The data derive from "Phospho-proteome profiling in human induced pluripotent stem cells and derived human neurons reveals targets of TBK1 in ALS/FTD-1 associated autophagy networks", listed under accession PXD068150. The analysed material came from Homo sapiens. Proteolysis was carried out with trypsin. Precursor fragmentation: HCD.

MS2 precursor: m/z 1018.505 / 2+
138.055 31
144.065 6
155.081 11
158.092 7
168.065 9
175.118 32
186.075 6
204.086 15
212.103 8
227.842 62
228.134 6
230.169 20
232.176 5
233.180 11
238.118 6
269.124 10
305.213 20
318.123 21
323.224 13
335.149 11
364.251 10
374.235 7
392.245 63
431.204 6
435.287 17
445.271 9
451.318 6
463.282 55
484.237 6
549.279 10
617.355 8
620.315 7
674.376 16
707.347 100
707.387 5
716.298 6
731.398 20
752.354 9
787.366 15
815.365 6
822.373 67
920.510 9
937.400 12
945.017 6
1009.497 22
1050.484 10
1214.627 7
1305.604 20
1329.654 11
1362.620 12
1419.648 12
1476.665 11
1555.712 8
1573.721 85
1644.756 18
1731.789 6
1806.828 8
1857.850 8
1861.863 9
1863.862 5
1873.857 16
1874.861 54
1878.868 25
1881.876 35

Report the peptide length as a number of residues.
Residue count: 18.

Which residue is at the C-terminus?
R (arginine).

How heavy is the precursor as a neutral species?
Neutral mass = 2 × (m/z − 1.00728) = 2034.995 Da.

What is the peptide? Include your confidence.
[TMTpro]-SAPGGGPGTLDDSATIC[Carbamidomethyl]R
Chance of being right: 99%

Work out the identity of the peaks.
155.081 (internal PG); 158.092 (y1-17); 175.118 (y1); 212.103 (internal PGG); 269.124 (internal PGGG); 305.213 (whole tag); 318.123 (y2-17); 335.149 (y2); 364.251 (a1); 392.245 (b1); 431.204 (y3-17); 435.287 (a2); 445.271 (b2-18); 463.282 (b2); 484.237 (internal PGTLD); 549.279 (y4); 617.355 (b4); 620.315 (y5); 674.376 (b5); 707.347 (y6); 731.398 (b6); 787.366 (y16^2); 822.373 (y7); 937.400 (y8); 1009.497 (p-18^2); 1050.484 (y9); 1214.627 (b11); 1305.604 (y12); 1329.654 (b12); 1362.620 (y13); 1419.648 (y14); 1476.665 (y15); 1555.712 (y16-18); 1573.721 (y16); 1644.756 (y17)

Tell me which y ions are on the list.
y1, y2, y4, y5, y6, y7, y8, y9, y12, y13, y14, y15, y16 and y17.

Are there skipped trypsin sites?
The peptide contains none.